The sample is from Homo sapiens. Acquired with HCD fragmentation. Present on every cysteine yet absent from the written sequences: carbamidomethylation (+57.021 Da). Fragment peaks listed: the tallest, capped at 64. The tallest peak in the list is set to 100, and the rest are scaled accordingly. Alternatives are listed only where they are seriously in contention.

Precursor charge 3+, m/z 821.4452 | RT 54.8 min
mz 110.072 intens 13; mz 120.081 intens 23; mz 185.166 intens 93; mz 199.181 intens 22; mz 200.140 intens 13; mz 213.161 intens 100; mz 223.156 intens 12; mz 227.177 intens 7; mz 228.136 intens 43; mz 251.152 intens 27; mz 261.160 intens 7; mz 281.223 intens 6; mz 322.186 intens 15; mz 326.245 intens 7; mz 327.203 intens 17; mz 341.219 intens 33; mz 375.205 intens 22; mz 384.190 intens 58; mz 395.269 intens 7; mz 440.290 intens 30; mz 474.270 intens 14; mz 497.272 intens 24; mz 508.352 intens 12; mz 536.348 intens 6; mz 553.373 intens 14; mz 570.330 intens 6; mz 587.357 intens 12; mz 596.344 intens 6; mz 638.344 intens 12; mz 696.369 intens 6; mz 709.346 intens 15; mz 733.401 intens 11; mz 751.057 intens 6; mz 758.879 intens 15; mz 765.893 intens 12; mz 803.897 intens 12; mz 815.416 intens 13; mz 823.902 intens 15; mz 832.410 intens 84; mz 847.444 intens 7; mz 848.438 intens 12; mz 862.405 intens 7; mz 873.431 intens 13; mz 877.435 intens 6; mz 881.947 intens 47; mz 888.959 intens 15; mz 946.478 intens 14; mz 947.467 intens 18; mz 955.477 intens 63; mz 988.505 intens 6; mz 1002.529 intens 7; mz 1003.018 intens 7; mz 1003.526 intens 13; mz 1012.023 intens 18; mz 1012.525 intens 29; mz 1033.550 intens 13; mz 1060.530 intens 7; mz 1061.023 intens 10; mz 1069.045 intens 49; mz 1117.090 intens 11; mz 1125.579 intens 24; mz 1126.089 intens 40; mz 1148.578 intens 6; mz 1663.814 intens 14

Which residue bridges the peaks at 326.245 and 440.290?
They sit 114.045 apart, and that matches asparagine (N) (residue mass 114.043).

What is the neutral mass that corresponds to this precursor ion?
Subtract 1.00728 from the m/z and multiply the result by 3: 2461.314 Da.

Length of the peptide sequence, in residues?
The peptide has 22 residues.

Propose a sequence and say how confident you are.
VLINLFVGTDDKNSVNHVIHID
Estimated probability: 0.99

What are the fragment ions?
110.072 is imm H; 120.081 is imm F; 185.166 is a2; 199.181 is internal LI-CO; 200.140 is internal IN-CO; 213.161 is b2; 223.156 is internal IH-CO; 227.177 is internal LI; 228.136 is internal IN; 251.152 is internal IH; 261.160 is internal LF; 326.245 is b3; 341.219 is internal LIN; 375.205 is internal NLF; 384.190 is y3; 440.290 is b4; 474.270 is internal NLFV; 497.272 is y4; 536.348 is b5-NH3; 553.373 is b5; 596.344 is y5; 638.344 is y11++; 733.401 is y6; 803.897 is y14++; 823.902 is y15-NH3++; 832.410 is y15++; 847.444 is y7; 873.431 is y16-NH3++; 881.947 is y16++; 946.478 is y17-H2O++; 955.477 is y17++; 1003.018 is y18-H2O++; 1003.526 is y18-H2O++ isotope; 1012.023 is y18++; 1012.525 is y18++ isotope; 1033.550 is y9; 1060.530 is y19-NH3++; 1061.023 is y19-NH3++ isotope; 1069.045 is y19++; 1125.579 is y20++; 1126.089 is y20++ isotope; 1663.814 is y15

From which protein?
Neprilysin (MME, P08473), residues 199 to 220.

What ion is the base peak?
It is b2 at m/z 213.161: the first 2 residues (VL), charge 1+.